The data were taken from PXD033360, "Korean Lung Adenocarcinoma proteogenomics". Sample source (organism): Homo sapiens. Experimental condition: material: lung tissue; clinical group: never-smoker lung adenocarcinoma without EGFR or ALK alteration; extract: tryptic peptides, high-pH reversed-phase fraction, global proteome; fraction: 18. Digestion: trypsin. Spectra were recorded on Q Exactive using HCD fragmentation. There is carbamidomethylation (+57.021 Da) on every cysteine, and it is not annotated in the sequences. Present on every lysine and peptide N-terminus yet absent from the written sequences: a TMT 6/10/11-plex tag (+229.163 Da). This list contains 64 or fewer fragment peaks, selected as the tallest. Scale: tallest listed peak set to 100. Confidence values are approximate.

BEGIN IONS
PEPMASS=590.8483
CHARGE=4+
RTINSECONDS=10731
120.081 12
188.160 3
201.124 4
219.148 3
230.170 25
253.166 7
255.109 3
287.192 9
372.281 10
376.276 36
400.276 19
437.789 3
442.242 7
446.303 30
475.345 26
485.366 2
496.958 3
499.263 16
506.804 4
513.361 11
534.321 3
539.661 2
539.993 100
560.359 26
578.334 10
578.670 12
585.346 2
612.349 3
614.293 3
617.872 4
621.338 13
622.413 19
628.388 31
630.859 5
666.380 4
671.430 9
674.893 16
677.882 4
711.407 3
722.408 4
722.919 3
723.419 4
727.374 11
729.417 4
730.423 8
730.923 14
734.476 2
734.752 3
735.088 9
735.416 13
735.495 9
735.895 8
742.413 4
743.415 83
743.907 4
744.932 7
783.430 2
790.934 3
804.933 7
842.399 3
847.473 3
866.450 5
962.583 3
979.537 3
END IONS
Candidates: {"GLLDDLRNDLDRLFVK": 0.99}
Chemical formula: C100[13C]8H180N26[15N]2O30 | Precursor error: +0.5 ppm | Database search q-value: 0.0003 | From protein: Cytoskeleton-associated protein 4 (CKAP4, Q07065) | Taxon: Homo sapiens | Measured neutral mass: 2359.364 Da | Order not fixed by the main ion series: L6-R7
Peak labels: immonium F (120.081), whole tag (230.170), b1+ (287.192), a2+ (372.281), y1+ (376.276), b2+ (400.276), y5-NH3++ (437.789), y5++ (446.303), y2+ (475.345), a3+ (485.366), int(DLRN) (499.263), b7++ (506.804), b3+ (513.361), y11+++ (539.993), y7++ (560.359), y12+++ (578.334), y12+++ isotope (578.670), y8++ (617.872), b9++ (621.338), y3+ (622.413), b4+ (628.388), y9-NH3++ (666.380), y9++ (674.893), b10++ (677.882), y4+ (735.495), b5+ (743.415), b12-NH3++ (804.933)